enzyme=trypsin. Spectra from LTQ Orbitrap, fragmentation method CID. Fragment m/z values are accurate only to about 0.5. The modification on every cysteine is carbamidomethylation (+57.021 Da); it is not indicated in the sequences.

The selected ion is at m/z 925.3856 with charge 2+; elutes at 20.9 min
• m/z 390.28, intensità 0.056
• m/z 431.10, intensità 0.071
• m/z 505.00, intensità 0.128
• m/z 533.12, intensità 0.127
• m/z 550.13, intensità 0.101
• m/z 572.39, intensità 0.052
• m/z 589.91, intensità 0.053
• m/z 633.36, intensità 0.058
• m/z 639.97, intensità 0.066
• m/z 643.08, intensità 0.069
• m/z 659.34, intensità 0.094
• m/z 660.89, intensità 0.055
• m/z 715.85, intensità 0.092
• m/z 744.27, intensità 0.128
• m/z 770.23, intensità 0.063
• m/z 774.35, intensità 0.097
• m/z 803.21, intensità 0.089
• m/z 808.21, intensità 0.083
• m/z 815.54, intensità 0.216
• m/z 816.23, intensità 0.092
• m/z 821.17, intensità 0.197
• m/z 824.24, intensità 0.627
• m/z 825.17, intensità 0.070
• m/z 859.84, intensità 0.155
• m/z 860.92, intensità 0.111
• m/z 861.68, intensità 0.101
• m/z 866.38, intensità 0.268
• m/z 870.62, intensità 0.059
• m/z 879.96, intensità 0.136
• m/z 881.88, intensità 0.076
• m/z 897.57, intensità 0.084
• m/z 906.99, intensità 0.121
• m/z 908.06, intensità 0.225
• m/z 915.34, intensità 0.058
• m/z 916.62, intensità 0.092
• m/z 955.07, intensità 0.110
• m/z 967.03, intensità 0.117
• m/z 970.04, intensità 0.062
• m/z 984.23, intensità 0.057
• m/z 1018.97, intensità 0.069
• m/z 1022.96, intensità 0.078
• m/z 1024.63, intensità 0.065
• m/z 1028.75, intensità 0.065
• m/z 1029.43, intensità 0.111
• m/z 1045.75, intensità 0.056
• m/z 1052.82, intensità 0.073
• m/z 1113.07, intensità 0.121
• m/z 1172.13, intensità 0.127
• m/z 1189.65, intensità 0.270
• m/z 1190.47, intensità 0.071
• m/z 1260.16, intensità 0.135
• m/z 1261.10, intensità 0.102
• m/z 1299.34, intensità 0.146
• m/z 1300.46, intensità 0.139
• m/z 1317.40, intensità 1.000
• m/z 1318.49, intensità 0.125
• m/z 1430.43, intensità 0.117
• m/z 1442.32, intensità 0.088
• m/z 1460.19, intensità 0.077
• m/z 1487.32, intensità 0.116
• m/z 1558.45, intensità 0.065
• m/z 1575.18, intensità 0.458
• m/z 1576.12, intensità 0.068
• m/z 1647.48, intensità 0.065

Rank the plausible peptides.
MACGIGACYGCVCDKK
Estimated confidence: very high

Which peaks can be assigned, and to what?
y3: 390.28
a5: 505.00
b5: 533.12
y4: 550.13
b6: 589.91
b7-H2O: 643.08
y11++: 659.34
y12++: 715.85
y13++: 744.27
b8-H2O: 803.21
b8: 821.17
y14++: 824.24
y15++: 859.84
y7: 866.38
b9: 984.23
y8: 1029.43
y10: 1260.16
y10 isotope: 1261.10
y11-H2O: 1299.34
y11: 1317.40
y11 isotope: 1318.49
y12: 1430.43
b13-H2O: 1442.32
b13: 1460.19
y13: 1487.32
b14: 1575.18
b14 isotope: 1576.12
y14: 1647.48

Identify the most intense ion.
Identity of m/z 1317.40: y11 - the last 11 residues (GACYGCVCDKK), charge 1+.

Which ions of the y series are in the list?
y3, y4, y7, y8, y10, y11, y12, y13, y14 and y15.

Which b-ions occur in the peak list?
b5, b6, b8, b9, b13 and b14.